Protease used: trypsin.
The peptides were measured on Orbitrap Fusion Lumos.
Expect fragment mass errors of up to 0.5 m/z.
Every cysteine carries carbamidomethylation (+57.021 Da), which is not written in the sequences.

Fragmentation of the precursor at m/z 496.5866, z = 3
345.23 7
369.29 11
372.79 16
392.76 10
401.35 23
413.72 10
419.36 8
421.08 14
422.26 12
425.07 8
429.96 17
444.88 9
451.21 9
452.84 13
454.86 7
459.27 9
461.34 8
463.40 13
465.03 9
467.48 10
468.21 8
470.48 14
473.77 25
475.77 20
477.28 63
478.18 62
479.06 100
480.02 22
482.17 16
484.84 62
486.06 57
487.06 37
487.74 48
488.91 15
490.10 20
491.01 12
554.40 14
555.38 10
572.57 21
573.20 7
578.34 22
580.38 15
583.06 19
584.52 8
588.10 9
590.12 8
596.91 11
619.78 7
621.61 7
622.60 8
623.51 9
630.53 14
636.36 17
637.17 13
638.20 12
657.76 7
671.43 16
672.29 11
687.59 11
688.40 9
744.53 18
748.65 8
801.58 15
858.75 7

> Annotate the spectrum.
345.23 y3 +PTK, 429.96 y9(2+), 580.38 y12(2+) +TLS, 630.53 b6, 572.57 b12(2+), 671.43 b14(2+) +PT, 372.79 y7(2+) or b8(2+), 401.35 y8(2+) or b9(2+), 687.59 b7 or y6, 744.53 y7 or b8, 801.58 b9 or y8

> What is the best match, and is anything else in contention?
AKETLSGGGNNNPTK [99%]